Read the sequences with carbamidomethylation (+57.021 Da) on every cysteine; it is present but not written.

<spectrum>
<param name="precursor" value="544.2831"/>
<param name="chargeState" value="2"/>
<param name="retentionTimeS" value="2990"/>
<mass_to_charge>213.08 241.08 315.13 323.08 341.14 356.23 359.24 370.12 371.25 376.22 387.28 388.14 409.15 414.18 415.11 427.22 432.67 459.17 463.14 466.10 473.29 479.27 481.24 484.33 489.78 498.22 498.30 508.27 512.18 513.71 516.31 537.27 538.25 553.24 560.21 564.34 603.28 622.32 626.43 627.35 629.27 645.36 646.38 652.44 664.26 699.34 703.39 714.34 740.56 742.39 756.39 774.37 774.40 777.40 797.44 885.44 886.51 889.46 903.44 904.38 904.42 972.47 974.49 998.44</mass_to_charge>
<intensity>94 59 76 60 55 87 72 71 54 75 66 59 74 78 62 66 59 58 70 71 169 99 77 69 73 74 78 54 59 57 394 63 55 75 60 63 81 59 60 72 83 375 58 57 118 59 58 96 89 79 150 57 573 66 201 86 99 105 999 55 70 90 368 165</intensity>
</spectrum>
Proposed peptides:
- LAEEEELVR (99%)
Modified residues: none
Molecular formula: C46H78N12O18
Precursor error: -3.7 ppm
Explained intensity: 44%
Cleavages seen: 5 of 8
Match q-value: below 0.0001
Protein match: Cullin-1 (cul1, O13790)
Organism: Schizosaccharomyces pombe
Order not shown by the fragments: E6-R9
Peak assignments:
370.12  int(EEE-H2O)
388.14  int(EEE)
498.30  y4-H2O
516.31  y4
627.35  y5-H2O
645.36  y5
756.39  y6-H2O
774.40  y6
885.44  y7-H2O
903.44  y7
974.49  y8

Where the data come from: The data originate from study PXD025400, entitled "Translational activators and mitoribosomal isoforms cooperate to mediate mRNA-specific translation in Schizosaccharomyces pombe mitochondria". Sample: Schizosaccharomyces pombe 927. Proteins were subjected to digestion with trypsin. MS/MS acquired on timsTOF Pro.